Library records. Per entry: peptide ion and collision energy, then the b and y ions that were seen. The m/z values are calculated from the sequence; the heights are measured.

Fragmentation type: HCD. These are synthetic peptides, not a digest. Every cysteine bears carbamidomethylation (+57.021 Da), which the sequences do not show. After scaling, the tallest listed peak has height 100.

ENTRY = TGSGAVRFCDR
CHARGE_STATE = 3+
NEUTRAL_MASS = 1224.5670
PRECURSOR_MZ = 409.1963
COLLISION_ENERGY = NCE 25
159.0764, 15% = b2
175.1190, 7% = y1
246.1084, 2% = b3
290.1459, 1% = y2
377.1767, 2% = y5^2
426.7109, 7% = y6^2
450.1765, 1% = y3
462.2294, 9% = y7^2
490.7402, 33% = y8^2
534.2562, 94% = y9^2
562.7669, 100% = y10^2
597.2449, 3% = y4
$$$$

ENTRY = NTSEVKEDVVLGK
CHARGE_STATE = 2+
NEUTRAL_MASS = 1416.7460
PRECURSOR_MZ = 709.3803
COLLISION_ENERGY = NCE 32
147.1128, 52% = y1
204.1343, 100% = y2
216.0979, 64% = b2
317.2183, 82% = y3
416.2867, 14% = y4
432.1725, 22% = b4
493.7977, 5% = y9^2
501.7405, 4% = b9^2
515.3552, 15% = y5
531.2409, 14% = b5
601.8350, 39% = y11^2
607.8168, 5% = b11^2
630.3821, 8% = y6
652.3588, 38% = y12^2
759.4247, 29% = y7
788.3785, 7% = b7
887.5197, 48% = y8
903.4054, 21% = b8
986.5881, 35% = y9
1002.4738, 33% = b9
1101.5422, 28% = b10
1115.6306, 23% = y10
1202.6627, 32% = y11
1214.6263, 15% = b11
$$$$

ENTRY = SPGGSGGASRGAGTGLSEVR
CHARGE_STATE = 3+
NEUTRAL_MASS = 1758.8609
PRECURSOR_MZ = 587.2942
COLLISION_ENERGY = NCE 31
175.1190, 2% = y1
185.0921, 11% = b2
242.1135, 5% = b3
274.1874, 10% = y2
299.1350, 4% = b4
381.2112, 1% = y7^2
386.1670, 1% = b5
403.2299, 1% = y3
407.6938, 1% = b10^2
490.2620, 2% = y4
500.2338, 1% = b13^2
550.7576, 1% = b14^2
551.8018, 1% = y11^2
595.3178, 2% = y12^2
603.3461, 1% = y5
630.8364, 2% = y13^2
635.8104, 1% = b16^2
659.3471, 8% = y14^2
660.3675, 3% = y6
687.8578, 25% = y15^2
731.3738, 19% = y16^2
743.8477, 1% = b18^2
759.8846, 30% = y17^2
761.4152, 1% = y7
788.3953, 100% = y18^2
793.3819, 1% = b19^2
818.4366, 2% = y8
836.9217, 5% = y19^2
946.4952, 2% = y10
$$$$

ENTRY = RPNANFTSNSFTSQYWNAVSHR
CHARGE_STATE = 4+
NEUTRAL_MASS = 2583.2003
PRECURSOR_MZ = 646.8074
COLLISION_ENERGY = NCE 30
175.1190, 46% = y1
350.6799, 14% = b6^2
399.2099, 59% = y3
401.2037, 13% = b7^2
498.2783, 39% = y4
553.2841, 100% = b5
569.3154, 44% = y5
624.2994, 19% = y10^2
674.8233, 35% = y11^2
683.3583, 50% = y6
700.3525, 71% = b6
748.3575, 20% = y12^2
791.8735, 53% = y13^2
801.4002, 42% = b7
848.8950, 21% = y14^2
869.4377, 69% = y7
892.4109, 45% = y15^2
1032.5010, 54% = y8
$$$$

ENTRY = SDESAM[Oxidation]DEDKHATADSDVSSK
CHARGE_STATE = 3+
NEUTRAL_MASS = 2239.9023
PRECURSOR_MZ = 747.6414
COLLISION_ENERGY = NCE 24
203.0663, 50% = b2
234.1448, 18% = y2
321.1768, 13% = y3
332.1089, 21% = b3
419.1409, 10% = b4
420.2453, 47% = y4
559.2596, 13% = y11^2
622.3043, 14% = y6
623.3071, 55% = y12^2
631.2355, 48% = b11^2
666.7541, 67% = b12^2
717.2779, 40% = b13^2
745.3419, 15% = y14^2
802.8553, 24% = y15^2
808.3683, 31% = y8
876.3730, 51% = y16^2
909.4160, 66% = y9
911.3394, 52% = b17^2
955.4077, 100% = y18^2
960.8736, 15% = b18^2
980.4531, 21% = y10
1019.9290, 22% = y19^2
$$$$

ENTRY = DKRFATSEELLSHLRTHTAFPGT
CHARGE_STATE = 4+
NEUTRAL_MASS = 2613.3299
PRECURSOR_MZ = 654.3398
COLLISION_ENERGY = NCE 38
120.0655, 36% = y1
177.0870, 4% = y2
244.1292, 2% = b2
274.1397, 100% = y3
309.6715, 2% = b5^2
360.1954, 4% = b6^2
400.2303, 9% = b3
421.2082, 9% = y4
468.2327, 9% = b8^2
532.7540, 36% = b9^2
547.2987, 4% = b4
589.2960, 26% = b10^2
595.3198, 6% = b15^3
618.3358, 10% = b5
645.8381, 7% = b11^2
674.6887, 21% = b17^3
708.3713, 23% = b18^3
719.3835, 7% = b6
732.0503, 18% = b19^3
757.8835, 6% = b13^2
781.0731, 5% = b20^3
806.4155, 5% = b7
814.4255, 4% = b14^2
892.4761, 10% = b15^2
935.4581, 11% = b8
942.9999, 7% = b16^2
1011.5294, 7% = b17^2
1064.5007, 22% = b9
1177.5848, 10% = b10
1290.6688, 3% = b11
$$$$

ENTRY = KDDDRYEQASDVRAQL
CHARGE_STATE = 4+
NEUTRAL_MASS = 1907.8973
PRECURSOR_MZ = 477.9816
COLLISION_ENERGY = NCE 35
132.1019, 69% = y1
244.1292, 11% = b2
315.6457, 9% = b5^2
359.1561, 10% = b3
397.1774, 13% = b6^2
461.6987, 77% = b7^2
474.1831, 6% = b4
487.2987, 26% = y4
525.7280, 100% = b8^2
526.9096, 17% = b13^3
550.5886, 13% = b14^3
561.2465, 47% = b9^2
586.3671, 43% = y5
593.2748, 27% = b15^3
604.7626, 9% = b10^2
662.2760, 19% = b11^2
701.3940, 41% = y6
788.4261, 12% = y7
825.3793, 22% = b14^2
922.3901, 20% = b7
$$$$

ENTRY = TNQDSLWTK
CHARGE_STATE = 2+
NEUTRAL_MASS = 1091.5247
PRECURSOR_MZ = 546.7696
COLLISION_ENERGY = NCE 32
147.1128, 38% = y1
216.0979, 83% = b2
248.1605, 89% = y2
344.1565, 8% = b3
434.2398, 86% = y3
439.2243, 5% = y7^2
459.1834, 3% = b4
496.2458, 5% = y8^2
546.2155, 1% = b5
547.3239, 26% = y4
634.3559, 73% = y5
749.3828, 100% = y6
845.3788, 1% = b7
877.4414, 91% = y7
991.4843, 16% = y8
$$$$

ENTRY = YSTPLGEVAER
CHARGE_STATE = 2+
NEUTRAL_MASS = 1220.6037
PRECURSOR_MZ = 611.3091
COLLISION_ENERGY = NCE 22
175.1190, 3% = y1
251.1026, 13% = b2
304.1616, 2% = y2
352.1503, 9% = b3
375.1987, 5% = y3
387.2112, 1% = y7^2
435.7376, 92% = y8^2
449.2031, 1% = b4
474.2671, 6% = y4
486.2614, 72% = y9^2
529.7775, 1% = y10^2
562.2871, 4% = b5
603.3097, 5% = y5
619.3086, 1% = b6
660.3311, 24% = y6
748.3512, 1% = b7
773.4152, 8% = y7
847.4196, 1% = b8
870.4680, 100% = y8
918.4567, 1% = b9
971.5156, 16% = y9
1047.4993, 1% = b10
1058.5476, 6% = y10
$$$$

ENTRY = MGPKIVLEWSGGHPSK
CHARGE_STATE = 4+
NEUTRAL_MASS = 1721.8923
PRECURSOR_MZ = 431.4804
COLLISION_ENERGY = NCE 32
147.1128, 49% = y1
166.1024, 2% = y3^2
189.0692, 11% = b2
234.1448, 22% = y2
234.6319, 3% = y4^2
263.1426, 6% = y5^2
286.1220, 4% = b3
291.6534, 16% = y6^2
331.1976, 97% = y3
335.1694, 57% = y7^2
414.2169, 19% = b4
428.2090, 14% = y8^2
468.2565, 11% = y4
492.7303, 5% = y9^2
527.3010, 39% = b5
582.2994, 57% = y6
626.3694, 78% = b6
669.3315, 100% = y7
739.4535, 29% = b7
855.4108, 21% = y8
868.4961, 10% = b8
984.4534, 5% = y9
$$$$

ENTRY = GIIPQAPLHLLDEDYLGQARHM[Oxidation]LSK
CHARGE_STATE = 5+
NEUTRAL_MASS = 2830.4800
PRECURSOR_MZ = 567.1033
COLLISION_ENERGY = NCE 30
147.1128, 6% = y1
171.1128, 40% = b2
234.1448, 14% = y2
284.1969, 16% = b3
347.2289, 3% = y3
493.7636, 11% = y8^2
494.2643, 4% = y4
522.2744, 100% = y9^2
578.8164, 48% = y10^2
631.3232, 3% = y5
660.3481, 24% = y11^2
681.3423, 14% = y17^3
717.8616, 10% = y12^2
751.3879, 15% = y19^3
775.0670, 31% = y20^3
782.3828, 16% = y13^2
839.8963, 36% = y14^2
896.4384, 51% = y15^2
952.9803, 28% = y16^2
1021.5098, 8% = y17^2
1043.5415, 6% = y9
$$$$

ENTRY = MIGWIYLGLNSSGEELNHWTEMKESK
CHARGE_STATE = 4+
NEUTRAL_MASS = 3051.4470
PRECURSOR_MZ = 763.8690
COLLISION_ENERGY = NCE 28
147.1128, 44% = y1
234.1448, 29% = y2
245.1318, 56% = b2
302.1533, 30% = b3
363.1874, 21% = y3
376.1864, 7% = y6^2
488.2326, 52% = b4
491.2824, 16% = y4
601.3167, 37% = b5
622.3229, 17% = y5
645.3008, 10% = y10^2
669.3022, 9% = y17^3
701.8428, 16% = y11^2
751.3655, 12% = y6
766.3641, 37% = y12^2
830.8854, 13% = y13^2
852.4131, 27% = y7
859.3961, 69% = y14^2
877.4641, 21% = b7
902.9122, 76% = y15^2
934.4855, 39% = b8
946.4282, 100% = y16^2
1003.4496, 93% = y17^2
1038.4924, 26% = y8
1047.5696, 16% = b9
1059.9917, 16% = y18^2
1088.5024, 78% = y19^2
1145.0444, 23% = y20^2
1175.5514, 11% = y9
1226.5760, 13% = y21^2
$$$$

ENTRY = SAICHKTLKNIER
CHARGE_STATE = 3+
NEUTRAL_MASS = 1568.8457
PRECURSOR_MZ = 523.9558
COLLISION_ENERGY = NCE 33
159.0764, 25% = b2
175.1190, 18% = y1
272.1605, 6% = b3
304.1616, 4% = y2
330.1954, 7% = y5^2
386.7374, 3% = y6^2
399.7000, 2% = b7^2
417.2456, 6% = y3
437.2613, 5% = y7^2
456.2420, 2% = b8^2
501.3087, 12% = y8^2
520.2895, 8% = b9^2
531.2885, 38% = y4
569.2501, 4% = b5
569.8382, 45% = y9^2
649.8535, 100% = y10^2
659.3835, 19% = y5
697.3450, 5% = b6
698.3743, 5% = b12^2
706.3956, 71% = y11^2
741.9141, 10% = y12^2
772.4676, 9% = y6
798.3927, 2% = b7
873.5153, 24% = y7
911.4767, 3% = b8
1001.6102, 14% = y8
1138.6691, 3% = y9
$$$$